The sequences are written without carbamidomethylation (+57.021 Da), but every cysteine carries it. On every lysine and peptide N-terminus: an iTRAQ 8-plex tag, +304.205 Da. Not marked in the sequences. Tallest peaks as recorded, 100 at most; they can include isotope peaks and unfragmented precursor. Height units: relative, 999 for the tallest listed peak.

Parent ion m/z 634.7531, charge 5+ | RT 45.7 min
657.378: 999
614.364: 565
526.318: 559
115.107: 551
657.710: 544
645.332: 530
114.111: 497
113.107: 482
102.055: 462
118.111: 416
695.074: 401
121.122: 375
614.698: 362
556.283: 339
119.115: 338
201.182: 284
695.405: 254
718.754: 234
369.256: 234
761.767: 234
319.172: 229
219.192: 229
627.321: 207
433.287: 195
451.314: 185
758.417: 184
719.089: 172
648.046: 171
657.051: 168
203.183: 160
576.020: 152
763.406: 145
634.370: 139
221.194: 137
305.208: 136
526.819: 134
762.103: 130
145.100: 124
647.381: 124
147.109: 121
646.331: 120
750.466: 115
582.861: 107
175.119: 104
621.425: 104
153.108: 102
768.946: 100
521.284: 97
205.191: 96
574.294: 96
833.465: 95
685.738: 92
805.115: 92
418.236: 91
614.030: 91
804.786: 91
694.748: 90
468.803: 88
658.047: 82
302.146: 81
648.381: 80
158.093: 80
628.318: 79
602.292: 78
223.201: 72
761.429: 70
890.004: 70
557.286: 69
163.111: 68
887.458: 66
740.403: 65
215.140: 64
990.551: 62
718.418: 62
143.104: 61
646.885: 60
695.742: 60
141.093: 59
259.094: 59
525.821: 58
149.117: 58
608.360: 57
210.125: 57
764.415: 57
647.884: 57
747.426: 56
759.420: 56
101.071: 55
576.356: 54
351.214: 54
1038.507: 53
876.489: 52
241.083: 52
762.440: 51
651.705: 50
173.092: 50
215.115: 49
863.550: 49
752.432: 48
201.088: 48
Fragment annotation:
mz,ion
101.07,imm Q
102.06,imm E
113.11,tag reporter
114.11,tag reporter
115.11,tag reporter
118.11,tag reporter
119.12,tag reporter
121.12,tag reporter
158.09,y1-NH3
173.09,int AE-CO
175.12,y1
201.09,int AE
215.12,y2-NH3
302.15,y3-NH3
319.17,y3
369.26,b1²⁺
418.24,y4
433.29,b2²⁺
468.80,b3²⁺
526.32,b4²⁺
526.82,b4²⁺ isotope
556.28,y6-H2O
557.29,y6-H2O isotope
574.29,y6
576.02,b7³⁺
576.36,b7³⁺ isotope
582.86,b5²⁺
614.36,b8³⁺
614.70,b8³⁺ isotope
627.32,y7-H2O
645.33,y7
646.33,y7 isotope
647.38,b6²⁺
647.88,b6²⁺ isotope
648.38,b6²⁺ 2nd isotope
657.38,b9³⁺
657.71,b9³⁺ isotope
658.05,b9³⁺ 2nd isotope
695.07,b10³⁺
695.41,b10³⁺ isotope
695.74,b10³⁺ 2nd isotope
718.75,b11³⁺
719.09,b11³⁺ isotope
740.40,y8-H2O
758.42,y8
759.42,y8 isotope
761.77,b12³⁺
762.10,b12³⁺ isotope
762.44,b12³⁺ 2nd isotope
804.79,b13³⁺
805.12,b13³⁺ isotope
863.55,b7²⁺
887.46,y9
Ranking: {"KQADLEKDELAEELASS[-18.0106]VSGR": 0.50, "KQADLEKDELAEELAS[-18.0106]SVSGR": 0.40}
Protein: Myosin-11 (MYH11, A0A452E5B5); Position in protein: 1704-1724; Species: Capra hircus

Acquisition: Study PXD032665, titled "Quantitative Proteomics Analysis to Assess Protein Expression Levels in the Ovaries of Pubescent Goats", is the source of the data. The sample was taken from Capra hircus. The sample: strain: Anhui white goat; material: ovary; itraq mix: prepubertal and pubertal ovaries. The protease here was trypsin. Mass spectrometer: Q Exactive HF.